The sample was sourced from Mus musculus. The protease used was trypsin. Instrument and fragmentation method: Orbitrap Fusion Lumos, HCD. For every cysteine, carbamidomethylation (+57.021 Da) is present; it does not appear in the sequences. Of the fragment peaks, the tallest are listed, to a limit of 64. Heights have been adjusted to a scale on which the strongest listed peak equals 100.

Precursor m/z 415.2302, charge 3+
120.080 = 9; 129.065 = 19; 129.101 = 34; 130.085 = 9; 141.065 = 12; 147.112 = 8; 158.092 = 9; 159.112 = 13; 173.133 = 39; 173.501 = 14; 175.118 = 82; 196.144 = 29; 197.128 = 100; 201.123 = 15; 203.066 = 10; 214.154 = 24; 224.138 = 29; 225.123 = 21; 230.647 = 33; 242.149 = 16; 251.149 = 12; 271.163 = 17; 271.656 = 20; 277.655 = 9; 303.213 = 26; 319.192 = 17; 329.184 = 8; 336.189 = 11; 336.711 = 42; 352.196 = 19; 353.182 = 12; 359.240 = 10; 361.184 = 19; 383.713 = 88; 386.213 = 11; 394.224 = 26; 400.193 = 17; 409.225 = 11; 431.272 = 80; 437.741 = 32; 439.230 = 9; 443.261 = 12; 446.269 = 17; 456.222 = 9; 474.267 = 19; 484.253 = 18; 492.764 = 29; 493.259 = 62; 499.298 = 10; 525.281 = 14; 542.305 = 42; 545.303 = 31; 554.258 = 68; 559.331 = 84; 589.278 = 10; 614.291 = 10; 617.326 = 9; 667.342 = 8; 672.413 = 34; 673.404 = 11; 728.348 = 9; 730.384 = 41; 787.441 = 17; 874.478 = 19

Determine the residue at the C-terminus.
R (arginine).

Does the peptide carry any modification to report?
The answer is no.

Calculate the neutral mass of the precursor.
In daltons, 1242.669, from (m/z − 1.00728) × 3.

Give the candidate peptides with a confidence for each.
QLQSDLQQKR 0.99

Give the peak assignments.
158.092 [y1-NH3], 175.118 [y1], 203.066 [int SD], 214.154 [a2], 224.138 [b2-H2O], 225.123 [b2-NH3], 242.149 [b2], 271.656 [y4-NH3++], 303.213 [y2], 329.184 [int LQS], 336.711 [y5++], 352.196 [b3-H2O], 353.182 [b3-NH3], 394.224 [y6++], 409.225 [p-H2O+++], 431.272 [y3], 437.741 [y7++], 439.230 [b4-H2O], 492.764 [y8-H2O++], 493.259 [y8-NH3++], 542.305 [y4-NH3], 554.258 [b5-H2O], 559.331 [y4], 667.342 [b6-H2O], 672.413 [y5], 787.441 [y6], 874.478 [y7]

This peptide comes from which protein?
Ras GTPase-activating-like protein IQGAP1 (Iqgap1, Q9JKF1), residues 349 to 358; the same sequence is also encoded elsewhere (other genes: 1).

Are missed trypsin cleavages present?
Cleavage did not occur after K9; the total is 1.

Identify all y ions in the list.
y1, y2, y3, y4, y5, y6 and y7.

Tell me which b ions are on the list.
b2.